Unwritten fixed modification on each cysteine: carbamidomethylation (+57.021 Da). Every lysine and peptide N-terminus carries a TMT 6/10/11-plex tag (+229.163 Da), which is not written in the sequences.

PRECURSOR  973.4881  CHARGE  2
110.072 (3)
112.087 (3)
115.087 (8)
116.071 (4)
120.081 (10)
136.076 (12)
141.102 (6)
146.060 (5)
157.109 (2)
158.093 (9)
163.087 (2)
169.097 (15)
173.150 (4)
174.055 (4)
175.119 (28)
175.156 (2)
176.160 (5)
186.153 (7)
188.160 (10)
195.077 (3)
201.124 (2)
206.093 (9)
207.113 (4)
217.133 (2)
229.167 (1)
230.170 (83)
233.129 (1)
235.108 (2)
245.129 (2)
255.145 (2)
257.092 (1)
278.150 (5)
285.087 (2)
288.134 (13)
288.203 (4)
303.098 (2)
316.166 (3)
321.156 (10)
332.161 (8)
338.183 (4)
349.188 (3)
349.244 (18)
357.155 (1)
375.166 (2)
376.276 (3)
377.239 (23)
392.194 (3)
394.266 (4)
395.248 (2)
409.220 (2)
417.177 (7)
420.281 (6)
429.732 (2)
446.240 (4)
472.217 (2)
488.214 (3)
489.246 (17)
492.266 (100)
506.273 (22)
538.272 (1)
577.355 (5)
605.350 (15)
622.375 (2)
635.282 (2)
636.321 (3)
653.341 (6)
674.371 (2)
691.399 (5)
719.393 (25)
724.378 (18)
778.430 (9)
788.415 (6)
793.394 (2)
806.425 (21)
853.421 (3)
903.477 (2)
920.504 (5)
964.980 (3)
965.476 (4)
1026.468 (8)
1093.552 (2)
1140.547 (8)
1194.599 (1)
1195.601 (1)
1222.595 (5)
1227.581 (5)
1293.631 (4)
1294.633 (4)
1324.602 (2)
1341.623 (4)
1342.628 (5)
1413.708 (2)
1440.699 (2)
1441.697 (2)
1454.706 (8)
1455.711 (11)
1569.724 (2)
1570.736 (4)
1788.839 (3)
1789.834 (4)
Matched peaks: 175.119 = y1 | 338.183 = y2 | 409.220 = y3 | 506.273 = y4 | 653.341 = y5 | 724.378 = y6 | 853.421 = y7 | 1140.547 = y9 | 1227.581 = y10 | 1341.623 = y11 | 1454.706 = y12 | 1569.724 = y13 | 377.239 = b1 | 492.266 = b2 | 605.350 = b3 | 719.393 = b4 | 806.425 = b5 | 903.477 = b6 | 1093.552 = b7 | 1222.595 = b8 | 1293.631 = b9 | 1440.699 = b10 | 157.109 = y1-H2O | 158.093 = y1-NH3 | 321.156 = y2-NH3 | 392.194 = y3-NH3 | 489.246 = y4-NH3 | 636.321 = y5-NH3 | 1026.468 = y8-NH3 | 1324.602 = y11-NH3 | 788.415 = b5-H2O | 349.244 = a1 | 577.355 = a3 | 691.399 = a4 | 778.430 = a5 | 1194.599 = a8 | 964.980 = p-NH3^2 | 141.102 = int. PA-CO | 169.097 = int. PA | 207.113 = int. AY-CO | 217.133 = int. FP-CO | 235.108 = int. AY | 245.129 = int. FP | 288.134 = int. PW[+3.9949] | 316.166 = int. AFP | 332.161 = int. PAY | 357.155 = int. SPW[+3.9949]-H2O | 375.166 = int. SPW[+3.9949] | 417.177 = int. PW[+3.9949]E | 488.214 = int. PW[+3.9949]EA | 635.282 = int. PW[+3.9949]EAF | 112.087 = imm(R-NH3) | 120.081 = imm(F) | 136.076 = imm(Y) | 230.170 = intact tag | 965.476 = p-NH3^2+i | 1195.601 = a8+i | 1294.633 = b9+i | 1342.628 = y11+i | 1441.697 = b10+i | 1455.711 = y12+i | 1570.736 = y13+i
Call: FDLNSPW[+3.9949]EAFPAYR - 0.90
PTMs: oxidation to kynurenine on W7; Elemental formula: C89[13C]4H129N20[15N]O25; Theoretical neutral mass: 1944.9573 Da; Intensity explained: 82%; Cleavages seen: 13 of 13; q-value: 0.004; From protein: NADH dehydrogenase [ubiquinone] iron-sulfur protein 3, mitochondrial (Ndufs3, Q9DCT2); Protein's organism: Mus musculus; Order taken from the database: none

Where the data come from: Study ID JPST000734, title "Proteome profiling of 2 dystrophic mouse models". The sample was obtained from Mus musculus. Recorded for this sample: strain: C57BL/6 background; material: tibialis anterior muscle; health: mixed: healthy and Duchenne muscular dystrophy models; time: 16 weeks of age; multiplexed genotypes: wild type, mdx, mdx52 (3 mice each); fraction: IEF fraction 35. Proteolysis was carried out with trypsin. The measurements used Q Exactive as the mass spectrometer and HCD for fragmentation.